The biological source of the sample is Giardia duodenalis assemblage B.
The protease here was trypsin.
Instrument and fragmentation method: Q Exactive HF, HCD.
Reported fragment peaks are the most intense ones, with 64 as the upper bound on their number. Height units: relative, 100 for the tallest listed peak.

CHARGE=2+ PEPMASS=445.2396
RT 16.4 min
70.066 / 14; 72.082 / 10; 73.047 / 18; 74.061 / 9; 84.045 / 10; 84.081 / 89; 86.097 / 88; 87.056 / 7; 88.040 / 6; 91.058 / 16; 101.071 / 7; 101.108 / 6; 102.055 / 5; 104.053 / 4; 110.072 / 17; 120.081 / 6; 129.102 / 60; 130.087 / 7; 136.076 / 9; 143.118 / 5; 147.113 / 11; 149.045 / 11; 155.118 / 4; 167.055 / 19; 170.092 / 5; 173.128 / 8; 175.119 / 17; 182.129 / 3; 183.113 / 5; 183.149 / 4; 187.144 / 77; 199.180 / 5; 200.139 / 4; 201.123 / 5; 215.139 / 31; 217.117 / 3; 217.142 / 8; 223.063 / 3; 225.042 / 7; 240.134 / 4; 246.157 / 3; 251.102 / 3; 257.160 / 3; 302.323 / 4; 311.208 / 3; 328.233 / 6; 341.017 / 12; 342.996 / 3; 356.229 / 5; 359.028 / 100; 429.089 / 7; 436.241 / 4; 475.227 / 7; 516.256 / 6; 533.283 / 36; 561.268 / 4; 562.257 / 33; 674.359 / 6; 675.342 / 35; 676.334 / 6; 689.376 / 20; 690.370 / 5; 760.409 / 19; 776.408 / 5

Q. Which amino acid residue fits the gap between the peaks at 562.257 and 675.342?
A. With a residue mass of 113.084, leucine or isoleucine (L/I) matches the gap of 113.085.

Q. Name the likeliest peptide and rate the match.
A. TLISGNER
Reliability: 0.95

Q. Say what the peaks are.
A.
- 86.097: imm L/I
- 187.144: a2
- 675.342: y6
- 562.257: y5
- 215.139: b2
- 175.119: y1
- 84.045: imm E-H2O
- 74.061: a1
- 475.227: y4
- 87.056: imm N
- 102.055: imm E

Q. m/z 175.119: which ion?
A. m/z 175.119 corresponds to y1, i.e. the last residue (R), charge 1+.

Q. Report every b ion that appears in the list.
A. b2.

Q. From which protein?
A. Putative SUN domain protein (QR46_0747, A0A132NYR4), residues 717 to 724.